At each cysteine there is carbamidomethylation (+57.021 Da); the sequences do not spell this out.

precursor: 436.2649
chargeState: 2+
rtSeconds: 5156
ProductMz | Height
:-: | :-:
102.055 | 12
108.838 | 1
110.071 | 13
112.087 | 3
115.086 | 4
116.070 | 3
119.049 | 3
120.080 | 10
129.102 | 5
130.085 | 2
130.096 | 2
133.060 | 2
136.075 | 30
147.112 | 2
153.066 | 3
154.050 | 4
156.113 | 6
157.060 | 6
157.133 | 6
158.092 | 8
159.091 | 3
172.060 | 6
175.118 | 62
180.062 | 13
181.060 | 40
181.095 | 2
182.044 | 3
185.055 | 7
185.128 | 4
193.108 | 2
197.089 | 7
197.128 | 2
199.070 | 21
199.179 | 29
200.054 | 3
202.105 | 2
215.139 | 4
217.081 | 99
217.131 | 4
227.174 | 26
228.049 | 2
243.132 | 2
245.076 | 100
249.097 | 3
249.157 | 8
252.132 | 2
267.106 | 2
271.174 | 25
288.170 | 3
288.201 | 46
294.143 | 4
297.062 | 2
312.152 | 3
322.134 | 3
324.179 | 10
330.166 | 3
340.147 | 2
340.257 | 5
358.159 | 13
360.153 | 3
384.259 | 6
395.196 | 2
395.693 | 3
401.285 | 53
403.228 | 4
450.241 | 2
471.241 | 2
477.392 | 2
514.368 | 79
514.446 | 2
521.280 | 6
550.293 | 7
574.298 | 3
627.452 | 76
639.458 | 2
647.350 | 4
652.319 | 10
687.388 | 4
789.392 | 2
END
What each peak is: 175.118 y(1), 288.201 y(2), 401.285 y(3), 514.368 y(4), 627.452 y(5), 245.076 b(2), 358.159 b(3), 471.241 b(4), 158.092 y(1)-NH3, 271.174 y(2)-NH3, 384.259 y(3)-NH3, 340.147 b(3)-H2O, 217.081 a(2), 330.166 a(3), 199.179 LL-CO internal, 215.139 EL-CO internal, 227.174 LL internal, 243.132 EL internal, 340.257 LLI internal, 102.055 imm(E), 112.087 imm(R-NH3)
Candidates, best first:
- DELLIIR (99%)
Modifications: none | Molecular formula: C39H70N10O12 | Calculated monoisotopic mass: 870.5175 Da | Error: -2.5 ppm | Matched intensity: 67% | Backbone bonds with an ion: 5 of 6 | Neutral mass: 870.515 Da | Stretches of unproven order: D1-E2

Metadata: Proteins were digested with trypsin. Instrument = Q Exactive; fragmentation = HCD.